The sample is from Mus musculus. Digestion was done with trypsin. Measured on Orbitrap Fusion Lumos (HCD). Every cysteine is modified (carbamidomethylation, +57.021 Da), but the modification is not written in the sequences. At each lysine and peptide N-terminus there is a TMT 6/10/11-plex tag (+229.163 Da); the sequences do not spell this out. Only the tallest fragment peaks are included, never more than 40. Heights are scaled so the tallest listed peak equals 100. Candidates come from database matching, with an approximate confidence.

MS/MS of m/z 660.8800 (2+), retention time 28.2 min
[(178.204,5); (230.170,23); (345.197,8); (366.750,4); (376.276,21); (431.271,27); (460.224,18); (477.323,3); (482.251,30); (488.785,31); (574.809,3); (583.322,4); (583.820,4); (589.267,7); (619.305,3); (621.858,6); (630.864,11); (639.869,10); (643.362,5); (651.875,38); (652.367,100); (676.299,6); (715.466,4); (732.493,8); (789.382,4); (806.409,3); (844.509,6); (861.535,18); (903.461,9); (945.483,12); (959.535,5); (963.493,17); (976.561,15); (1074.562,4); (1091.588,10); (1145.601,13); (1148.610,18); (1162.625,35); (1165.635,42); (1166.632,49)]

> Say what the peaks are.
m/z 376.276: y1 +K
m/z 732.493: y4 +SLR
m/z 366.750: y4 2+
m/z 861.535: y5 +E
m/z 431.271: y5 2+
m/z 976.561: y6 +D
m/z 488.785: y6 2+
m/z 345.197: b1 +D
m/z 460.224: b2 +D
m/z 589.267: b3 +E
m/z 676.299: b4 +S
m/z 789.382: b5 +L
m/z 945.483: b6 +R
m/z 715.466: y4-NH3
m/z 844.509: y5-NH3
m/z 959.535: y6-NH3
m/z 651.875: p-H2O 2+
m/z 652.367: p-NH3 2+
m/z 230.170: tag ion

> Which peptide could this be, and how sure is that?
DDESLRK 0.99

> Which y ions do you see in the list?
y1, y4, y5 and y6.

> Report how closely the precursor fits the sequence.
Expected m/z 660.8798; deviation +0.3 ppm.

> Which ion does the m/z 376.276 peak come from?
It is y1 at m/z 376.276: the last residue (K), charge 1+.